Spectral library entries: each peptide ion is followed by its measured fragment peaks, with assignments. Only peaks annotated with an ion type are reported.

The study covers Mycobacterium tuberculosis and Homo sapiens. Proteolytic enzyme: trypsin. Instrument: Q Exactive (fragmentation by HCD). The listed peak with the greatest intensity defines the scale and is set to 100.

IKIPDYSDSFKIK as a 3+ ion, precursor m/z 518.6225
<peaks>
"120.080","38" [immonium F]
"129.102","100" [y1-H2O+]
"130.086","9" [y1-NH3+]
"136.075","63" [immonium Y]
"147.112","15" [y1+]
"242.185","12" [b2+]
"260.196","3" [y2+]
"355.269","5" [b3+]
"600.301","9" [y10++]
"622.390","5" [y5+]
"987.520","6" [y8+]
</peaks>
Confidence: 0.99

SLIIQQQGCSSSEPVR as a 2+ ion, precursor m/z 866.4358
<peaks>
"101.071","16" [immonium Q]
"102.055","7" [immonium E]
"169.133","5" [int. PV-CO]
"173.128","35" [a2+]
"175.118","40" [y1+]
"197.129","5" [int. PV]
"201.122","100" [b2+]
"242.148","24" [int. IQ]
"257.123","14" [int. QQ]
"314.206","89" [b3+]
"354.208","5" [y3-NH3+]
"371.238","45" [y3+]
"427.291","6" [b4+]
"587.305","7" [y5+]
"644.289","7" [y12-H2O++]
"644.782","5" [y12-NH3++]
"674.342","15" [y6+]
"761.373","21" [y7+]
"864.379","14" [y8+]
"921.408","56" [y9+]
"1031.451","6" [y10-H2O+]
"1049.461","40" [y10+]
"1160.491","18" [y11-NH3+]
"1177.525","50" [y11+]
"1288.554","21" [y12-NH3+]
"1305.580","49" [y12+]
</peaks>
Confidence: 0.99

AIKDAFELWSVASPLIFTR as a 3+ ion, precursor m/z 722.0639
<peaks>
"102.055","10" [immonium E]
"120.081","43" [immonium F]
"143.117","8" [int. VA-CO]
"157.133","13" [a2+]
"159.077","7" [int. AS]
"159.091","100" [immonium W]
"159.111","16" [int. SV-CO]
"169.097","7" [int. SV-H2O]
"171.112","7" [int. VA]
"175.118","19" [y1+]
"183.148","16" [int. PL-CO]
"185.128","7" [b2+]
"187.071","10" [int. DA]
"187.107","11" [int. SV]
"211.143","16" [int. PL]
"258.143","6" [int. SVA]
"298.175","7" [int. SPL]
"324.227","8" [int. PLI]
"373.730","12" [y6++]
"406.207","9" [y3-NH3+]
"423.234","18" [y3+]
"428.251","4" [b4+]
"462.235","4" [int. KDAF]
"536.319","20" [y4+]
"649.398","9" [y5+]
"729.424","4" [y6-NH3+]
"746.454","73" [y6+]
"775.398","27" [b7+]
"833.485","67" [y7+]
"888.483","25" [b8+]
"904.522","90" [y8+]
"1003.597","21" [y9+]
"1090.623","39" [y10+]
"1143.571","7" [b10-H2O+]
</peaks>
Confidence: 0.99